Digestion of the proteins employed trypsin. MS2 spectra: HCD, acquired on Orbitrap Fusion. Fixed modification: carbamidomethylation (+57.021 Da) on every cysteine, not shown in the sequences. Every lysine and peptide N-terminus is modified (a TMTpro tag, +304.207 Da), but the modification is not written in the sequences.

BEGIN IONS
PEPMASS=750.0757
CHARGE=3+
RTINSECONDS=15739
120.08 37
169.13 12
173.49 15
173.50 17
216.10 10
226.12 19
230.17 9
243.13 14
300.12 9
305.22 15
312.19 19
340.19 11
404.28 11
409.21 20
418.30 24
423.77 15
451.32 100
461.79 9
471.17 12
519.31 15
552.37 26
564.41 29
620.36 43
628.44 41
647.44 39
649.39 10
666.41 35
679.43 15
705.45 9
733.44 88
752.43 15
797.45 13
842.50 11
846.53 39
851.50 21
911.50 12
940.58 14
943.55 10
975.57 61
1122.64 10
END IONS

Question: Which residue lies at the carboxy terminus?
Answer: Residue: lysine (K).

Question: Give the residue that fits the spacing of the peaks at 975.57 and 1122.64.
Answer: The two peaks differ by 147.07; this matches phenylalanine (F), residue mass 147.07.

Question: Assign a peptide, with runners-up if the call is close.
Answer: VDTILEFSQNMNTK 0.99

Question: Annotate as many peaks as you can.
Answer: y1 451.32 | y2 552.37 | y3 666.41 | y4 797.45 | y5 911.50 | b1 404.28 | b2 519.31 | b3 620.36 | b4 733.44 | b5 846.53 | b6 975.57 | b7 1122.64 | y3-17 649.39 | a4 705.45 | SQ internal 216.10 | LE internal 243.13 | imm. F 120.08 | tag ion 305.22

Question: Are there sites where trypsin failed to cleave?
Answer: Missed sites: 0.